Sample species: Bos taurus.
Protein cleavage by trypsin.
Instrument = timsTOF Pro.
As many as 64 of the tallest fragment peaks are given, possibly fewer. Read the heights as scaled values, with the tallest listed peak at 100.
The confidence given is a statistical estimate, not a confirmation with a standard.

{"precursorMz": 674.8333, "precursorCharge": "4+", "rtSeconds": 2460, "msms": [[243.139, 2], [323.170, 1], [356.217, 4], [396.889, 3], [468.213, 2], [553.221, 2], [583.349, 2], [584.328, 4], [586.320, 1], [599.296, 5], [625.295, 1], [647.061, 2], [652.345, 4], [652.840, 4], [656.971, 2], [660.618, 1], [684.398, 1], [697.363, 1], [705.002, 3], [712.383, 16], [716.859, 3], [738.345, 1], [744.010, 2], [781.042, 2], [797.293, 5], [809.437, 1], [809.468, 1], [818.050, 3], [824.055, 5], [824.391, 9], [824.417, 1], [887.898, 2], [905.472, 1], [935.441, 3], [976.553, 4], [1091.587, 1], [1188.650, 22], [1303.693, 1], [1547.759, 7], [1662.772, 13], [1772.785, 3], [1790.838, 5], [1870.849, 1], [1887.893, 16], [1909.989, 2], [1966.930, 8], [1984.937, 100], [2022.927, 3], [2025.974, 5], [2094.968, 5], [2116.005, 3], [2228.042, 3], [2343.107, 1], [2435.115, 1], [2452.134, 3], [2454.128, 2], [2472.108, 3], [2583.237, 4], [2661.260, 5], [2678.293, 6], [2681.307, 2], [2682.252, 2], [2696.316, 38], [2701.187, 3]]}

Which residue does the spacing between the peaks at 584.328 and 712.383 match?
The gap comes to 128.055. The residue that fits is glutamine (Q), residue mass 128.059.

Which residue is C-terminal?
Arginine, i.e. R.

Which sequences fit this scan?
LLELDQPPQDDEDPDSPKRVSFR (confidence 99%)

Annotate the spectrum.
{"323.170": "int(QPP)", "356.217": "b3+", "396.889": "y10+++", "584.328": "b5+", "586.320": "y10-NH3++", "652.345": "y11++", "684.398": "a6+", "705.002": "y18+++", "712.383": "b6+", "716.859": "y12++", "781.042": "y20+++", "809.437": "b7+", "824.055": "y21+++", "824.391": "y21+++ isotope", "935.441": "y16-H2O++", "976.553": "y8+", "1091.587": "y9+", "1188.650": "y10+", "1303.693": "y11+", "1547.759": "y13+", "1662.772": "y14+", "1772.785": "y15-H2O+", "1790.838": "y15+", "1870.849": "y16-NH3+", "1887.893": "y16+", "1966.930": "y17-H2O+", "1984.937": "y17+", "2094.968": "y18-H2O+", "2228.042": "y19+", "2452.134": "y21-H2O+", "2583.237": "y22+", "2696.316": "p+"}

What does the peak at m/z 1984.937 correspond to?
m/z 1984.937, ion y17+, the last 17 residues (PPQDDEDPDSPKRVSFR), charge 1+.

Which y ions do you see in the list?
y8, y9, y10, y11, y12, y13, y14, y15, y16, y17, y18, y19, y20, y21 and y22.